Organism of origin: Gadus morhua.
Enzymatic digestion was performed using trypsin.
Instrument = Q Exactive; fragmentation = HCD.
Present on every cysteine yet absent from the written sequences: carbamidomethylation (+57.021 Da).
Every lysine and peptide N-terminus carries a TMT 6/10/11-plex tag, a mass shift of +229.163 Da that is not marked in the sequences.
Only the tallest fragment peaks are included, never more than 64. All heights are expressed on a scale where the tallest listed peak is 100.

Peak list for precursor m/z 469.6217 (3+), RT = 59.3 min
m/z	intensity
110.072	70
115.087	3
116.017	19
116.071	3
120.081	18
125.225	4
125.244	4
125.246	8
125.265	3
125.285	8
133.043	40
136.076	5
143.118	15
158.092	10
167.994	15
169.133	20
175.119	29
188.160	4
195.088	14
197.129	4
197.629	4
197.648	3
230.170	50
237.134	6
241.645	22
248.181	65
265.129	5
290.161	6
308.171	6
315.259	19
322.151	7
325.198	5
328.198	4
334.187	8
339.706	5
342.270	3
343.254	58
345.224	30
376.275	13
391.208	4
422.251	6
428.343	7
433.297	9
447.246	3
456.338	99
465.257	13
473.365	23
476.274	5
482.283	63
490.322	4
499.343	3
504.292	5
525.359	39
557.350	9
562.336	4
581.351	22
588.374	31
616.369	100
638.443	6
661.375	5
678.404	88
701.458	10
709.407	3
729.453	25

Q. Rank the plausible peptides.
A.
#1 ILCIPVHGLR - 99%

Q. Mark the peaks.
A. 175.119 is y1 | 345.224 is y3 | 482.283 is y4 | 241.645 is y4^2+ | 581.351 is y5 | 678.404 is y6 | 339.706 is y6^2+ | 343.254 is b1 | 456.338 is b2 | 616.369 is b3 | 729.453 is b4 | 158.092 is y1-17 | 328.198 is y3-17 | 465.257 is y4-17 | 661.375 is y6-17 | 315.259 is a1 | 428.343 is a2 | 588.374 is a3 | 701.458 is a4 | 169.133 is int. PV-28 | 195.088 is int. HG | 197.129 is int. PV | 237.134 is int. VH | 308.171 is int. HGL | 334.187 is int. PVH | 391.208 is int. PVHG | 504.292 is int. PVHGL | 110.072 is imm. H | 133.043 is imm. C(cam) | 230.170 is tag ion

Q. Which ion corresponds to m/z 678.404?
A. That's y6 at m/z 678.404, in other words the last 6 residues (PVHGLR), charge 1+.

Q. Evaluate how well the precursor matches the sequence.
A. theoretical_mz=469.6216; error=+0.1 ppm.